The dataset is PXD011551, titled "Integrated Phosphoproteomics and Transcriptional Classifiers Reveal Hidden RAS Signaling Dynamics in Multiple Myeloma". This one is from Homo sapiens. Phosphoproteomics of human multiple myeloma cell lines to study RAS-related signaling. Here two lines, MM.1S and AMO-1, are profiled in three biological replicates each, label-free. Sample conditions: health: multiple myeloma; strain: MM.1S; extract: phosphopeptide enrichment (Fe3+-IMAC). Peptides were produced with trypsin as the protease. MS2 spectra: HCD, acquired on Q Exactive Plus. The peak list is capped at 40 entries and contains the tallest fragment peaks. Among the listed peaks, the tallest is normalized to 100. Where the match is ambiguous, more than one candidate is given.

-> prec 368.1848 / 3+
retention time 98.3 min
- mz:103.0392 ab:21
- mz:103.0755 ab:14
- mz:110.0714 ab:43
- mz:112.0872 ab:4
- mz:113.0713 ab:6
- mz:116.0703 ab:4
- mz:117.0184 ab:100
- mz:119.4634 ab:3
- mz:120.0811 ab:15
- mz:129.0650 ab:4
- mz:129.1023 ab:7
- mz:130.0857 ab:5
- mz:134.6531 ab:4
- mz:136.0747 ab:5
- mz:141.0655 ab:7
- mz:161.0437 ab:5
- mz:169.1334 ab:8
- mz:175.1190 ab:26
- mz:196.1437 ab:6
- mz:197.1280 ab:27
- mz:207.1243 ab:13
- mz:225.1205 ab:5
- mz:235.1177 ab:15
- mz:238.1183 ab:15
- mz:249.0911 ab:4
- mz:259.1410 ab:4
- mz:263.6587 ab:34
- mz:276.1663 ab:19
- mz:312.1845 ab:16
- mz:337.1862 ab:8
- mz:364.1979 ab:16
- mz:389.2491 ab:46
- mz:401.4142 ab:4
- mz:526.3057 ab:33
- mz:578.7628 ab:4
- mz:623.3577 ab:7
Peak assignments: {"y1 +R": 175.1190, "y2 +T": 276.1663, "y3 +I": 389.2491, "y4 +H": 526.3057, "y4²⁺": 263.6587, "y5 +P": 623.3577, "y5²⁺": 312.1845, "y2-NH3": 259.1410, "b2-NH3": 225.1205, "internal PH-CO": 207.1243, "internal PH": 235.1177, "imm(H)": 110.0714, "imm(R-NH3)": 112.0872}
Candidate: QLS[Phospho]APHITR (prob. 99%)
Formula: C44H76N15O16P; Intensity explained: 47%; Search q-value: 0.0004; Species: Homo sapiens; Order taken from the database: Q1-A4